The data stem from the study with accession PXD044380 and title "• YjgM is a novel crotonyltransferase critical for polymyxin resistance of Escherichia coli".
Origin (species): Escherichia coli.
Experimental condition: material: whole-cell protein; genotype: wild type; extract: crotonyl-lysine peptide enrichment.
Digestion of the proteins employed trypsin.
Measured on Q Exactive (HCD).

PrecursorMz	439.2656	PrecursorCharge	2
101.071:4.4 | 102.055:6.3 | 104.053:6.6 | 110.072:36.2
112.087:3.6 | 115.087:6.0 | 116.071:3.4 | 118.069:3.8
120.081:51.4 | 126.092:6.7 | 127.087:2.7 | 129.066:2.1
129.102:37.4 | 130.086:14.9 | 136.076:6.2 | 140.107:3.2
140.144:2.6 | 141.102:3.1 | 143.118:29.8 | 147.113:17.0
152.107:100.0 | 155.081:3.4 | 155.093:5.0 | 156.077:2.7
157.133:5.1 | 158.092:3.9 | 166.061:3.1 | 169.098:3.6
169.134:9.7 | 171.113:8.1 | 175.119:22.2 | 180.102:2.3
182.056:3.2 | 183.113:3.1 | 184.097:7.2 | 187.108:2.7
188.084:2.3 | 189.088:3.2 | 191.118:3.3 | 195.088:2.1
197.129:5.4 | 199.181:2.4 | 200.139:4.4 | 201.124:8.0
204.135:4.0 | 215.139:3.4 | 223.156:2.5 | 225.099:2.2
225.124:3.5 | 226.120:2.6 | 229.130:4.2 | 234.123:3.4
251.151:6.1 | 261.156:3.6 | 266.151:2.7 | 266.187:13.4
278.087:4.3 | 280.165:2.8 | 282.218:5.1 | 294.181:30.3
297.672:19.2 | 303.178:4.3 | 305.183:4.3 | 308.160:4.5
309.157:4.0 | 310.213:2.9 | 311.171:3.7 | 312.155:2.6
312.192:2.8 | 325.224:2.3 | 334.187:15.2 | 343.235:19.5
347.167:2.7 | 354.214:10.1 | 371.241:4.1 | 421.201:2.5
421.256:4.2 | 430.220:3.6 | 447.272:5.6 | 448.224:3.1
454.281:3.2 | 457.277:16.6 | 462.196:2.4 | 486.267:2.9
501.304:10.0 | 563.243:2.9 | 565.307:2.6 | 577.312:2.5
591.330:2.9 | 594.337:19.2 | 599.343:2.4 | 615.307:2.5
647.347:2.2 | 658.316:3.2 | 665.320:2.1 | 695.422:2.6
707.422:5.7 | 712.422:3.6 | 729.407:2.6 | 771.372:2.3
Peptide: GLIHK[Crotonyl]NK (98%)
Modified residues: crotonylation on K5
Monoisotopic mass: 876.5181 Da
Mass error: -1.7 ppm
Share of listed intensity explained: 31%
Bond coverage: 5 of 6
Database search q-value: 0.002
Measured neutral mass: 876.517 Da
Order not fixed by the main ion series: G1-L2
Assignments: {"110.072": "H immonium", "129.102": "y1-H2O", "130.086": "y1-NH3", "143.118": "a2", "147.113": "y1", "171.113": "b2", "261.156": "y2", "266.187": "b3-H2O", "297.672": "y4 2+", "354.214": "y5 2+", "421.256": "b4", "447.272": "internal-IHK[Crotonyl]", "457.277": "y3", "577.312": "y4-NH3", "594.337": "y4", "707.422": "y5"}